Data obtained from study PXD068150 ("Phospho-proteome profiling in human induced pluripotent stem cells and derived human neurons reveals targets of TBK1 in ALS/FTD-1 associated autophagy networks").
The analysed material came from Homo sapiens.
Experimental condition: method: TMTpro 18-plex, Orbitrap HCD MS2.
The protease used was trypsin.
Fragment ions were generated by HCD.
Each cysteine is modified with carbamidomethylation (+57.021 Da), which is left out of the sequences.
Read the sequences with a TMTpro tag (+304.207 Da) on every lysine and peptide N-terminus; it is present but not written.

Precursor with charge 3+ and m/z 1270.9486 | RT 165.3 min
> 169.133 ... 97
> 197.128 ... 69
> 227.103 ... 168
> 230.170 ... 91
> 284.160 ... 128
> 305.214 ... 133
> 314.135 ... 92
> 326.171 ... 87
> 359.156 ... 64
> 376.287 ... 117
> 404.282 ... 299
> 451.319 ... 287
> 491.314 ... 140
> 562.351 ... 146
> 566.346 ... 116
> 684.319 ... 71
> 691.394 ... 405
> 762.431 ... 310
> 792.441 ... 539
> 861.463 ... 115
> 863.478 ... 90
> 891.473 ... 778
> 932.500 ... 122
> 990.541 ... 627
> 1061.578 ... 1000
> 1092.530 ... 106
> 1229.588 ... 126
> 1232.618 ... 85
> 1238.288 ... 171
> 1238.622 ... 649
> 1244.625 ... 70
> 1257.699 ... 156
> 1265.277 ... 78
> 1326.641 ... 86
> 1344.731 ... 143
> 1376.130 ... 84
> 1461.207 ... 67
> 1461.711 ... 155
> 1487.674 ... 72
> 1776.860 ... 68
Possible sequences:
#1 VSAEAEVAPVSPEVTQEVVEEHCAS[Phospho]PEDK (confidence 99%)
Molecular formula: C147[13C]14H259N36[15N]4O61PS
Monoisotopic mass: 3809.8204 Da
Precursor error: +0.9 ppm
Cleavages seen: 13 of 28
From protein: Microtubule-associated protein 1B (MAP1B, P46821)
Protein's organism: Homo sapiens
Measured neutral mass: 3809.824 Da
Residues whose order the peaks leave open: P9-V10, P12-S25, P26-E27
Labelled peaks: 451.32 -> y1+, 566.35 -> y2+, 792.44 -> y4+, 404.28 -> b1+, 491.31 -> b2+, 562.35 -> b3+, 691.39 -> b4+, 762.43 -> b5+, 891.47 -> b6+, 990.54 -> b7+, 1061.58 -> b8+, 1257.70 -> b10+, 1344.73 -> b11+, 861.46 -> y5-H3PO4+, 932.50 -> y6-H3PO4+, 1092.53 -> y7-H3PO4+, 1229.59 -> y8-H3PO4+, 1487.67 -> y10-H3PO4+, 1326.64 -> y21-H3PO4++, 1461.21 -> b25-H3PO4++, 376.29 -> a1+, 863.48 -> a6+, 1238.29 -> precursor-H3PO4+++, 1265.28 -> precursor-NH3+++, 169.13 -> internal PV-CO, 197.13 -> internal PV, 227.10 -> internal PE, 284.16 -> internal PVS, 314.14 -> internal SPE, 326.17 -> internal PEV, 359.16 -> internal TQE, 684.32 -> internal PEVTQE, 305.21 -> cleaved tag, 1238.62 -> precursor-H3PO4+++ isotope, 1461.71 -> b25-H3PO4++ isotope